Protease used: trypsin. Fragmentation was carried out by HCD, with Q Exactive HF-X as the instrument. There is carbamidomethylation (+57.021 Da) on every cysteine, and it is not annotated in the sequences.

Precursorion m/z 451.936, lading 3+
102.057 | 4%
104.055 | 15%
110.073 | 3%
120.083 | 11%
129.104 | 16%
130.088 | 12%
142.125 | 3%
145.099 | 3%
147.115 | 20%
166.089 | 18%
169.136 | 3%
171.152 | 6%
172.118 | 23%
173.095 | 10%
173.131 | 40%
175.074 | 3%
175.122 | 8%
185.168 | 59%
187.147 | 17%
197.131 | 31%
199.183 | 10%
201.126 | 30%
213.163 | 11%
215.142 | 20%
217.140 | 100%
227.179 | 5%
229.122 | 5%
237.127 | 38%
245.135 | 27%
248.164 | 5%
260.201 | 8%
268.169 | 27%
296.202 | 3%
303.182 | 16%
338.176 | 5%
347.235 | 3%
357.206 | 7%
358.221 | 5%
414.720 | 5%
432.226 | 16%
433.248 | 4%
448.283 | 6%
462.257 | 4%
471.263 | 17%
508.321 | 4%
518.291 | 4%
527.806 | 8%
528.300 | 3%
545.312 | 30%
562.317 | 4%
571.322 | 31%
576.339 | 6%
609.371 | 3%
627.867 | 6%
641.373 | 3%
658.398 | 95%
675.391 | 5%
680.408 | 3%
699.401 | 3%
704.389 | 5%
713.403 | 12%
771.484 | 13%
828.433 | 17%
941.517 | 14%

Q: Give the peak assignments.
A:
* 110.073 = imm. H
* 129.104 = y1-H2O
* 130.088 = y1-NH3
* 147.115 = y1
* 185.168 = a2
* 213.163 = b2
* 260.201 = y2
* 347.235 = y3
* 357.206 = y6++
* 414.720 = y7++
* 448.283 = y4
* 462.257 = y8-H2O++
* 471.263 = y8++
* 527.806 = y9++
* 562.317 = y10-H2O++
* 571.322 = y10++
* 576.339 = y5
* 627.867 = y11++
* 713.403 = y6
* 828.433 = y7
* 941.517 = y8

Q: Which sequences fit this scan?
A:
- VISLLDHQTSLK (prob. 99%)

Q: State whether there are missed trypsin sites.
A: The peptide contains none.

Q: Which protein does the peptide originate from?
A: Hydroxymethylglutaryl-CoA synthase (CKN69_05820, A0A2R8A2H4, Carnobacterium divergens), residues 285 to 296 (shared; other genes: 1).